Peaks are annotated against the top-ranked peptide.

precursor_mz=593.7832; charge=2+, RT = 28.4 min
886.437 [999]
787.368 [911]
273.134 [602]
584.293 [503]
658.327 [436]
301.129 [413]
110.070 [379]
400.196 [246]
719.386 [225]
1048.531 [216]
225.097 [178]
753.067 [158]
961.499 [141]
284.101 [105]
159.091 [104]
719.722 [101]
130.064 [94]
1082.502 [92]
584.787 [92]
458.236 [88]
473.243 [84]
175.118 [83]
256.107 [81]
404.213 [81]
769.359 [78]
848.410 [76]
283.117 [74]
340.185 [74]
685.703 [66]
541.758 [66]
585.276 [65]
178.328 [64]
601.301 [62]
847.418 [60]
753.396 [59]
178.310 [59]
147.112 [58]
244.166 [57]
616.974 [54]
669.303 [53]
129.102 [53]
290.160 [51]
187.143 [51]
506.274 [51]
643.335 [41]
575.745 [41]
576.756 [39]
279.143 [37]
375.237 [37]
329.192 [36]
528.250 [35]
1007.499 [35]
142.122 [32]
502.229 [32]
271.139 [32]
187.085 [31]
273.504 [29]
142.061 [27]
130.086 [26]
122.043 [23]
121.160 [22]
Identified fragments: 175.118 (y1), 329.192 (y3), 473.243 (y5), 601.301 (y6), 658.327 (y7), 787.368 (y8), 886.437 (y9), 301.129 (b2), 400.196 (b3), 769.359 (y8-H2O), 528.250 (y10-NH3²⁺), 283.117 (b2-H2O), 284.101 (b2-NH3), 273.134 (a2), 585.276 (prec-NH3²⁺), 159.091 (immonium W)
Assignment: NWVEGQGSGPR [99%]
PTMs: none | Chemical formula: C50H75N17O17 | Calculated monoisotopic mass: 1185.5527 Da | Precursor neutral mass: 1185.552 Da

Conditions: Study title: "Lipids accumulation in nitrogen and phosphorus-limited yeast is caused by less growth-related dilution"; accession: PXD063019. The study covers Yarrowia lipolytica and Rhodotorula toruloides. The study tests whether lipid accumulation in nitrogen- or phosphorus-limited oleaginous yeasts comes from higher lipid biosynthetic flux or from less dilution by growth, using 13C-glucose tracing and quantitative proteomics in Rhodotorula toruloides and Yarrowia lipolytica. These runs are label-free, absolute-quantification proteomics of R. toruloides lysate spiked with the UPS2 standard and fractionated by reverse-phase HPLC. Enzyme: trypsin. The fragmentation method was HCD.